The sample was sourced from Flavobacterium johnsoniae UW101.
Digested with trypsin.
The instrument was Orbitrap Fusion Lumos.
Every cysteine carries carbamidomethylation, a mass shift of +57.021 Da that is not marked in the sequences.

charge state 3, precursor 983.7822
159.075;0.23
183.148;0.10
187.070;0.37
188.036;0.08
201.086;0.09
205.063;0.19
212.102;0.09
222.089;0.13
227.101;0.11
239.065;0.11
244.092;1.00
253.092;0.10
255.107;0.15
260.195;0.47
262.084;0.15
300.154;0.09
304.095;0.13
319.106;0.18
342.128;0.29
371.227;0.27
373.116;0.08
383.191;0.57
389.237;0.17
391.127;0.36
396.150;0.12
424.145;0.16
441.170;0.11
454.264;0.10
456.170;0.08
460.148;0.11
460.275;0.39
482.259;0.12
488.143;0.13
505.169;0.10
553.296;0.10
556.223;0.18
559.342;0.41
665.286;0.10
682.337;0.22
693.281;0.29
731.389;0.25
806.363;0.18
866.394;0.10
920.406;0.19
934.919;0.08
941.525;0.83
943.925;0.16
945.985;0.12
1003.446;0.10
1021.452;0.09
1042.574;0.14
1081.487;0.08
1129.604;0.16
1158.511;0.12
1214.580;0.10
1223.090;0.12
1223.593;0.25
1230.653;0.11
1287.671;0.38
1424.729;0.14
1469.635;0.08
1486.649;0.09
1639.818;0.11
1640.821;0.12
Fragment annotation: y2 (260.20) | y3 (389.24) | y4 (460.28) | y5 (559.34) | y7 (731.39) | y9 (941.53) | y10 (1042.57) | y11 (1129.60) | y12 (1230.65) | y13 (1287.67) | y14 (1424.73) | y16 (1639.82) | y23^2 (1223.09) | b2 (187.07) | b3 (244.09) | b4 (391.13) | b5 (505.17) | y3-H2O (371.23) | y23-NH3^2 (1214.58) | b4-H2O (373.12) | b5-CH4SO (441.17) | b5-NH3 (488.14) | a2 (159.08) | int(AE) (201.09) | int(GM[Oxidation]) (205.06) | int(NP) (212.10) | int(PE) (227.10) | int(DH) (253.09) | int(M[Oxidation]N) (262.08) | int(VAE) (300.15) | int(GM[Oxidation]N) (319.11) | int(PED) (342.13) | int(PLGD) (383.19) | int(NPED) (456.17) | int(PLGDV) (482.26) | int(PLGDVA) (553.30) | int(PEDVD) (556.22) | int(PEDVDH) (693.28) | y23^2 13C (1223.59) | y16 13C (1640.82)
Leading candidate: DAGM[Oxidation]NPEDVDHINTHGTSTPLGDVAELK (confidence 99%)
Modified residues: oxidation on M4 | Molecular formula: C122H193N35O48S | Monoisotopic mass: 2948.3458 Da | Mass error: -7.1 ppm | Intensity explained: 77% | Bonds covered: 16 of 27 | Protein match: 3-oxoacyl-[acyl-carrier-protein] synthase 2 (Fjoh_1138, A5FKU8) | Protein's organism: Flavobacterium johnsoniae | Neutral mass: 2948.325 Da | Order not shown by the fragments: D1-A2, P6-I12, N13-T14, P20-L21, G22-D23, L27-K28